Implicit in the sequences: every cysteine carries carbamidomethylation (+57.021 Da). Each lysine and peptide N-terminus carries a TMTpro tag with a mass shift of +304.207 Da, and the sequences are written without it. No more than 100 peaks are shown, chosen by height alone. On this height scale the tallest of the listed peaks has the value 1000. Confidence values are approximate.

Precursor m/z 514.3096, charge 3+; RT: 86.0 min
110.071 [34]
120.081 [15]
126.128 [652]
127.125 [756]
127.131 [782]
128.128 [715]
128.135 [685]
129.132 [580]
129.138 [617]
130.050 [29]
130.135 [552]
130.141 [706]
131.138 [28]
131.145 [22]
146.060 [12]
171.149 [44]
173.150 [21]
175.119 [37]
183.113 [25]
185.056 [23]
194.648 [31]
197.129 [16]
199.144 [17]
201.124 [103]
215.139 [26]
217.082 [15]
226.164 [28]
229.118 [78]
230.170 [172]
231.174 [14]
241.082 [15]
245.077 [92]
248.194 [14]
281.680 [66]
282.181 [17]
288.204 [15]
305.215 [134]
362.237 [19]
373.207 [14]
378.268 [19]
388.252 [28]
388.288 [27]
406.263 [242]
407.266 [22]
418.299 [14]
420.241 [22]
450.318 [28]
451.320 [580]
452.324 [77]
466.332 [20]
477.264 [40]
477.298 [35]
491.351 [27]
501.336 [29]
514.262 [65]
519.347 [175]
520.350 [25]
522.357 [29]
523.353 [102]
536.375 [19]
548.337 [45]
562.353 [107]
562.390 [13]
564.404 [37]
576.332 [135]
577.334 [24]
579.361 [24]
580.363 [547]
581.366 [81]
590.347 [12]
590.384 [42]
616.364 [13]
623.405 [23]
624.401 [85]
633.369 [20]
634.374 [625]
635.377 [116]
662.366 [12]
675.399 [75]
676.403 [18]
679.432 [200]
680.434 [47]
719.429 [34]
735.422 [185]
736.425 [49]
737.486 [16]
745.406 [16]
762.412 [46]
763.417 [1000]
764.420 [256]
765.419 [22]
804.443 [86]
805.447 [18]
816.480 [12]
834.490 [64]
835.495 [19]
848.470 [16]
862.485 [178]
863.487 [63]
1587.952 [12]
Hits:
  TIDEVVEK, probability 0.99
Mass error: +4.2 ppm
Bond coverage: 7 of 7
Organism: Homo sapiens
Neutral mass: 1539.907 Da
Residues the ladder does not order: none
Matched peaks:
763.42 → b4
127.13 → reporter
127.13 → reporter
128.13 → reporter
130.14 → reporter
128.14 → reporter
126.13 → reporter
634.37 → b3
129.14 → reporter
129.13 → reporter
451.32 → y1
130.14 → reporter
580.36 → y2
764.42 → b4 M+1
406.26 → b1
679.43 → y3
735.42 → a4
862.49 → b5
519.35 → b2
305.22 → cleaved tag
635.38 → b3 M+1
562.35 → y2-H2O
201.12 → internal-ID-CO
245.08 → internal-DE
581.37 → y2 M+1
229.12 → internal-ID
452.32 → y1 M+1
281.68 → y2-H2O++
834.49 → a5
863.49 → b5 M+1
736.43 → a4 M+1
680.43 → y3 M+1
171.15 → internal-VV-CO
501.34 → b2-H2O
131.14 → reporter
226.16 → y1++
491.35 → a2
520.35 → b2 M+1
407.27 → b1 M+1
131.15 → reporter
765.42 → b4 M+2
835.50 → a5 M+1
378.27 → a1
199.14 → internal-VV
282.18 → y2-H2O++ M+1
745.41 → b4-H2O
217.08 → internal-DE-CO
616.36 → b3-H2O

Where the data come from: Sample source (organism): Homo sapiens. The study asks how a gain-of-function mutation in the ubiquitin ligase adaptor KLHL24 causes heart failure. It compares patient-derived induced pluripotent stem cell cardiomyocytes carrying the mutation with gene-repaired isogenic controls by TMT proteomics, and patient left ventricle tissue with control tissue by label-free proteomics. Proteins were subjected to digestion with trypsin. MS/MS on Orbitrap Exploris 480, fragmentation by HCD.